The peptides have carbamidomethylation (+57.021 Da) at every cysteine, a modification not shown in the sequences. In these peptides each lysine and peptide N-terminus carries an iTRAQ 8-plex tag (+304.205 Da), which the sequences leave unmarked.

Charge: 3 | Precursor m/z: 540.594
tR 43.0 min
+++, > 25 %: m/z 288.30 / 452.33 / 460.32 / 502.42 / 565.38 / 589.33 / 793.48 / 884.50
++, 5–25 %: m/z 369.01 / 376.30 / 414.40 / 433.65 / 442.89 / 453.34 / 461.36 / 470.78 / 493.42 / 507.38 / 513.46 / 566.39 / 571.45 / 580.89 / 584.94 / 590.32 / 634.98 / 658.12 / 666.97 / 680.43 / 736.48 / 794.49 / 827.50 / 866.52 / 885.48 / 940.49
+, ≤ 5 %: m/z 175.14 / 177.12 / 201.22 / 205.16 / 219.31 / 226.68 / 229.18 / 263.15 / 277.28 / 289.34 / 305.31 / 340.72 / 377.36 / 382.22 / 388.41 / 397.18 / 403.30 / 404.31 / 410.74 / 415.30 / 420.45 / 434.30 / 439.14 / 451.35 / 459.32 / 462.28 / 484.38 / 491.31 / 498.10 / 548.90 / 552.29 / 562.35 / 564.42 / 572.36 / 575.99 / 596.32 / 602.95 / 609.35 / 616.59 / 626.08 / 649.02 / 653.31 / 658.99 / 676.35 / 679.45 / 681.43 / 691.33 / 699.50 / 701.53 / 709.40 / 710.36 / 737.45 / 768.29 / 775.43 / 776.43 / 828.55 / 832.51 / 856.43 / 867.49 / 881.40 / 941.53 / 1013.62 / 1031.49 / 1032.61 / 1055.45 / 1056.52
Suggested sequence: M(ox)IDM(ox)GFEGDIR
Confidence: confident, 99%
Elemental formula: C61[13C]7H110N17[15N]O23S2; Calculated monoisotopic mass: 1618.7638 Da; Bond coverage: 10 of 10; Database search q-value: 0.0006; Stretches of unproven order: none
Fragment annotation:
m/z 589.33: y(5)
m/z 460.32: y(4)
m/z 452.33: b(1)
m/z 288.30: y(2)
m/z 884.50: b(5)
m/z 793.48: y(7)
m/z 565.38: b(2)
m/z 590.32: y(5) 13C
m/z 470.78: y(8)^2
m/z 580.89: b(7)^2
m/z 680.43: b(3)
m/z 414.40: b(4)^2
m/z 442.89: b(5)^2
m/z 461.36: y(4) 13C
m/z 584.94: y(10)^2
m/z 507.38: b(6)-H2O^2
m/z 736.48: y(6)
m/z 794.49: y(7) 13C
m/z 827.50: b(4)
m/z 885.48: b(5) 13C
m/z 866.52: b(5)-H2O
m/z 658.12: b(9)-H2O^2
m/z 666.97: b(9)^2
m/z 940.49: y(8)
m/z 453.34: b(1) 13C
m/z 566.39: b(2) 13C
m/z 369.01: y(6)^2
m/z 681.43: b(3) 13C
m/z 403.30: y(3)
m/z 1031.49: b(6)
m/z 175.14: y(1)
m/z 737.45: y(6) 13C
m/z 941.53: y(8) 13C
m/z 609.35: b(8)^2
m/z 775.43: y(7)-H2O
m/z 828.55: b(4) 13C
m/z 397.18: y(7)^2
m/z 867.49: b(5)-H2O 13C
m/z 776.43: y(7)-H2O 13C
m/z 1032.61: b(6) 13C
m/z 404.31: y(3) 13C

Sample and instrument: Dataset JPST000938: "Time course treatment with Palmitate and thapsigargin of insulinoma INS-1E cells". The sample derives from Rattus rattus. Protein cleavage by trypsin. The measurements used LTQ Orbitrap Velos as the mass spectrometer and CID for fragmentation. The fragment scans are low resolution (about ±0.5 m/z).